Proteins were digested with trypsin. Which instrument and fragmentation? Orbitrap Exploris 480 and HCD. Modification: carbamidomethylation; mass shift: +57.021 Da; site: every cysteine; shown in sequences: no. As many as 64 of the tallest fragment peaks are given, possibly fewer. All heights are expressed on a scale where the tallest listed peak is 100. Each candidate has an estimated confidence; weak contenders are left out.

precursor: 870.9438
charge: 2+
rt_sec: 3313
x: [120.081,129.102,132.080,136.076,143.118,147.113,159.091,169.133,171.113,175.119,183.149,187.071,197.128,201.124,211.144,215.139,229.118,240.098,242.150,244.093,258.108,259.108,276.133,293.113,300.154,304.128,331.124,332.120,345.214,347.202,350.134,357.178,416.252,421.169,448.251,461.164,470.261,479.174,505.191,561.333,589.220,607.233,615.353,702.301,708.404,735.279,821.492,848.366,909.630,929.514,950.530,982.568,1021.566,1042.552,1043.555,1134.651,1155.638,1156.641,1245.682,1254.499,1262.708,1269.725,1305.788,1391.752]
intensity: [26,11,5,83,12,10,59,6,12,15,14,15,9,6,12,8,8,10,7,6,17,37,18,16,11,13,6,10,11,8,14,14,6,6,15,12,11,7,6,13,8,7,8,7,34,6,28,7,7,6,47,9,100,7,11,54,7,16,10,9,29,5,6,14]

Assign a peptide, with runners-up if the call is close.
EGYEQLAEIFLTTAR
Estimated probability: 99%
Also possible: -

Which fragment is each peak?
120.081 imm F | 136.076 imm Y | 175.119 y1 | 187.071 b2 | 197.128 internal-LT-H2O | 215.139 internal-LT | 240.098 internal-EQ-H2O | 242.150 internal-QL | 258.108 internal-EQ | 293.113 internal-YE | 332.120 b3-H2O | 347.202 y3 | 350.134 b3 | 421.169 internal-YEQ | 448.251 y4 | 461.164 b4-H2O | 479.174 b4 | 561.333 y5 | 589.220 b5-H2O | 607.233 b5 | 708.404 y6 | 821.492 y7 | 950.530 y8 | 1021.566 y9 | 1134.651 y10 | 1245.682 y11-NH3 | 1262.708 y11 | 1391.752 y12

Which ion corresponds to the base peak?
m/z 1021.566 represents y9, namely the last 9 residues (AEIFLTTAR), charge 1+.

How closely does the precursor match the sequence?
Error 0.0 ppm vs. calculated m/z 870.9438.

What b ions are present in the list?
b2, b3, b4 and b5.